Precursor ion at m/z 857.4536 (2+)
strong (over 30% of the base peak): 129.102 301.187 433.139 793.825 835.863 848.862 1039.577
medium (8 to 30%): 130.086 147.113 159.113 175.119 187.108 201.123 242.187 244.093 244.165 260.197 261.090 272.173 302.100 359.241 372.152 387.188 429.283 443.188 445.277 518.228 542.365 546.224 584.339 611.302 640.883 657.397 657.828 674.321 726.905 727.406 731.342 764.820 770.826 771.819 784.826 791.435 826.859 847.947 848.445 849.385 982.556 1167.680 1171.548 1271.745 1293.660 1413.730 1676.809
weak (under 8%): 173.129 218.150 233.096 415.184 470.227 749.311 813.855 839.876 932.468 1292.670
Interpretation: DQQAAEANKNASILLK, likely, 75%
Neutral mass: 1712.893 Da
Peaks accounted for: 147.11 = y1 | 260.20 = y2 | 1271.75 = y12 | 244.09 = b2 | 372.15 = b3 | 443.19 = b4 | 129.10 = y1-H2O | 130.09 = y1-NH3 | 242.19 = y2-H2O | 727.41 = y14-NH3^2+ | 791.44 = y15-NH3^2+

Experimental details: Species in the dataset: Homo sapiens and Mus musculus. Digestion was done with trypsin. Spectrometer: Q Exactive.